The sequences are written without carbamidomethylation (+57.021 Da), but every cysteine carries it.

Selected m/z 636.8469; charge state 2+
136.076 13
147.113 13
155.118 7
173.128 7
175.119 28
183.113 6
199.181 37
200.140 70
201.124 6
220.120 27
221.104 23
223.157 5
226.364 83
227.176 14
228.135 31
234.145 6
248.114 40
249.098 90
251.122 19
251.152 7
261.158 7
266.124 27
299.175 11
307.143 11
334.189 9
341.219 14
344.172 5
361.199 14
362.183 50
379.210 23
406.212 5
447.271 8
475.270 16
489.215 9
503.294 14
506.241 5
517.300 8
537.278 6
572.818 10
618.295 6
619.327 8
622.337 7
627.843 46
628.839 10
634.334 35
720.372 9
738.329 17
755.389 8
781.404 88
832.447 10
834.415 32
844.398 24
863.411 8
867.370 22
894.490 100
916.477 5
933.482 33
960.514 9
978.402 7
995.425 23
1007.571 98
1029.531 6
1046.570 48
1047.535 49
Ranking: {"QHLLFMSQIR": 0.99}
Elemental formula: C57H93N17O14S | Theoretical neutral mass: 1271.6809 Da | Mass error: -1.3 ppm | Share of listed intensity explained: 51% | Bond coverage: 7 of 9 | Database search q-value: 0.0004 | Residues whose order the peaks leave open: S7-I9
Assignments:
y1: 175.119
internal-LL-CO: 199.181
internal-HL-CO: 223.157
internal-LL: 227.176
b2-H2O: 248.114
b2-NH3: 249.098
internal-HL: 251.152
internal-LF: 261.158
b2: 266.124
b3-H2O: 361.199
b3-NH3: 362.183
b3: 379.210
b4-NH3: 475.270
y4: 503.294
y9^2: 572.818
b5-NH3: 622.337
p-H2O^2: 627.843
y5: 634.334
y6: 781.404
y7: 894.490
y8: 1007.571

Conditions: Species of origin: Homo sapiens. The sample: strain: MCF7; material: cells; extract: pan-14-3-3 immunoprecipitation. The proteins had been digested by trypsin. Recorded with HCD fragmentation (instrument: Orbitrap Exploris 480).